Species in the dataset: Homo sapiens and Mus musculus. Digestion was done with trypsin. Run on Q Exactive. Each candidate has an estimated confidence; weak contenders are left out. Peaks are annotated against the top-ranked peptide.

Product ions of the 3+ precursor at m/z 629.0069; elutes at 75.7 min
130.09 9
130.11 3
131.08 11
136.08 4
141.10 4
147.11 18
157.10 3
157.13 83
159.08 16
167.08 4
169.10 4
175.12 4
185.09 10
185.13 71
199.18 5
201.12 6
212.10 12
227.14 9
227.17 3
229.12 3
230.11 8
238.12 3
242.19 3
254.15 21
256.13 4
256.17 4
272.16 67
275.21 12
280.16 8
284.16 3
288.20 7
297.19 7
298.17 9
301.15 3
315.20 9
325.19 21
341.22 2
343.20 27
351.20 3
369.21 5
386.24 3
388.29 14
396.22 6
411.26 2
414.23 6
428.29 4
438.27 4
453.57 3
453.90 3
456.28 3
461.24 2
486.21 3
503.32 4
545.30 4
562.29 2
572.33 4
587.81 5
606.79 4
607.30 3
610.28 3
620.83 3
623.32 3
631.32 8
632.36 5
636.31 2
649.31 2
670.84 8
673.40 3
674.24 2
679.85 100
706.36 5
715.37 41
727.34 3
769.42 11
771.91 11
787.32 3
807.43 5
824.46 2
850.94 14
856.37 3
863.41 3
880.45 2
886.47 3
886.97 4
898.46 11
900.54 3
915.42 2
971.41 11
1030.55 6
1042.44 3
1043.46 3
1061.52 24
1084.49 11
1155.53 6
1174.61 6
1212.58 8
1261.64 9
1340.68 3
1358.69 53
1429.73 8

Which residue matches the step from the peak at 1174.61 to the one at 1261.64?
Gap 87.03: serine (S), residue mass 87.03.

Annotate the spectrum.
147.11 is y(1) +K, 275.21 is y(2) +K, 388.29 is y(3) +I, 503.32 is y(4) +D, 632.36 is y(5) +E, 769.42 is y(6) +H, 898.46 is y(7) +E, 1061.52 is y(8) +Y, 1174.61 is y(9) +I, 587.81 is y(9)^2+, 1261.64 is y(10) +S, 631.32 is y(10)^2+, 1358.69 is y(11) +P, 679.85 is y(11)^2+, 1429.73 is y(12) +A, 715.37 is y(12)^2+, 771.91 is y(13)^2+ +L, 807.43 is y(14)^2+ +A, 850.94 is y(15)^2+ +S, 185.13 is b(2) +LA, 272.16 is b(3) +S, 343.20 is b(4) +A, 456.28 is b(5) +L, 130.09 is y(1)-NH3, 880.45 is y(7)-H2O, 1340.68 is y(11)-H2O, 670.84 is y(11)-H2O^2+, 706.36 is y(12)-H2O^2+, 254.15 is b(3)-H2O, 325.19 is b(4)-H2O, 438.27 is b(5)-H2O, 157.13 is a(2), 315.20 is a(4), 428.29 is a(5), 131.08 is internal AS-CO, 141.10 is internal AP-CO, 157.10 is internal PS-CO, 159.08 is internal AS, 167.08 is internal PS-H2O, 169.10 is internal AP, 185.09 is internal PS, 201.12 is internal SI, 212.10 is internal ASA-H2O, 229.12 is internal DI, 230.11 is internal ASA, 238.12 is internal APS-H2O, 242.19 is internal IK, 256.13 is internal APS, 256.17 is internal ALA, 280.16 is internal PSI-H2O, 298.17 is internal PSI, 369.21 is internal LAPS, 461.24 is internal PSIY, 727.34 is internal PSIYEH, 136.08 is imm(Y)

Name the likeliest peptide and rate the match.
LASALAPSIYEHEDIKK (0.99)